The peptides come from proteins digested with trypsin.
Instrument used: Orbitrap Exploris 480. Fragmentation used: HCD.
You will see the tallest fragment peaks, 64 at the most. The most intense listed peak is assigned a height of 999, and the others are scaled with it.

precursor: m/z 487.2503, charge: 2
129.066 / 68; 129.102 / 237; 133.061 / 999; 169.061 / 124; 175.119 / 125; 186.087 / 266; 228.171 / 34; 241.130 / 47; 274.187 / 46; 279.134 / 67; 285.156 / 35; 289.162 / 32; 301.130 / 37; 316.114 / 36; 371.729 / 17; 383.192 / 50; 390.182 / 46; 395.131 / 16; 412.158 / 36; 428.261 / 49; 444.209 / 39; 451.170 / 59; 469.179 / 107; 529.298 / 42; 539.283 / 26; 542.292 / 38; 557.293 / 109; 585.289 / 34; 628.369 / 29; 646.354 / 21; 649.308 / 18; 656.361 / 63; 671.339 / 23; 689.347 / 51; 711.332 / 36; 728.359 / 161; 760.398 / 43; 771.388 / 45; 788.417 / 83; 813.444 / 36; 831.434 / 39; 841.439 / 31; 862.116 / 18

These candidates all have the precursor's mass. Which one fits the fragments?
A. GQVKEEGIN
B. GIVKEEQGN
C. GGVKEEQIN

Best fit: A
Number of matched b and y ions: 9 for A, 3 for B and 4 for C.

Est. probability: 99%
What each peak is:
m/z 133.06: y1
m/z 169.06: b2-NH3
m/z 186.09: b2
m/z 228.17: int. VK
m/z 285.16: b3
m/z 316.11: int. EEG
m/z 444.21: int. KEEG
m/z 542.29: b5
m/z 671.34: b6
m/z 689.35: y6
m/z 711.33: b7-NH3
m/z 728.36: b7
m/z 771.39: y7-NH3
m/z 788.42: y7
m/z 813.44: a8
m/z 841.44: b8